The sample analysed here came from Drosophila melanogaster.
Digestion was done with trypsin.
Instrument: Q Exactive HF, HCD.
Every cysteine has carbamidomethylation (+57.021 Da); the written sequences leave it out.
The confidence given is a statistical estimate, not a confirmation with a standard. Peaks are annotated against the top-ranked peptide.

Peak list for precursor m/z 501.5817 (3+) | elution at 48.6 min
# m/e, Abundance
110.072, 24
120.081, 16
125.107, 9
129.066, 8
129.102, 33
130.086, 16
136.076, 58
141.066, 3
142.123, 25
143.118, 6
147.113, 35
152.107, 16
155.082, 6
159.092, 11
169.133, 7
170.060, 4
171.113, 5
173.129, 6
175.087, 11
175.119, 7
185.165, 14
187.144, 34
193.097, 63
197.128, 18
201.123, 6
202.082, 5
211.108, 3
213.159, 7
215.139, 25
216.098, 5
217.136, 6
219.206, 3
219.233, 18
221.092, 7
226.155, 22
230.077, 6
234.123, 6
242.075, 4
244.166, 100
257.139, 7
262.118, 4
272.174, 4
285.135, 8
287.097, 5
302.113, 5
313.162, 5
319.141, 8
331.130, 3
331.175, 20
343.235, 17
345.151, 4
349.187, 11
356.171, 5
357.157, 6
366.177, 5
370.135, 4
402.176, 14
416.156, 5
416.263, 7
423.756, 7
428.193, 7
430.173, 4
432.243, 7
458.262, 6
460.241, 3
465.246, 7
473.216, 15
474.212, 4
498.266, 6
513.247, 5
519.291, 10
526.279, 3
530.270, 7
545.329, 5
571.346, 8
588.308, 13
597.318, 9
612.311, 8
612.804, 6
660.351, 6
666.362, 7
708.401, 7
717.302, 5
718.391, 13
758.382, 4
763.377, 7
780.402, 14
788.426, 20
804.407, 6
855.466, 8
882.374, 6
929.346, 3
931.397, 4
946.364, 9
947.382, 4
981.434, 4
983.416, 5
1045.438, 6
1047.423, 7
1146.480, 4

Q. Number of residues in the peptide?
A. Residues: 13.

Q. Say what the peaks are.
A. 147.11: y1, 244.17: y2, 343.24: y3, 458.26: y4, 571.35: y5, 708.40: y6, 855.47: y7, 530.27: y9^2, 215.14: b2, 129.10: y1-H2O, 130.09: y1-NH3, 226.16: y2-H2O, 498.27: y9-CH4SO^2, 197.13: b2-H2O, 187.14: a2, 287.10: NDG internal, 366.18: HLD internal, 465.25: HLDV internal, 513.25: FHLD internal, 110.07: imm H, 120.08: imm F

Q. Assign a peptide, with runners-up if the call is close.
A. LTNDGM(+15.99)FHLDVPK
P(correct): 0.99
Other candidates: none found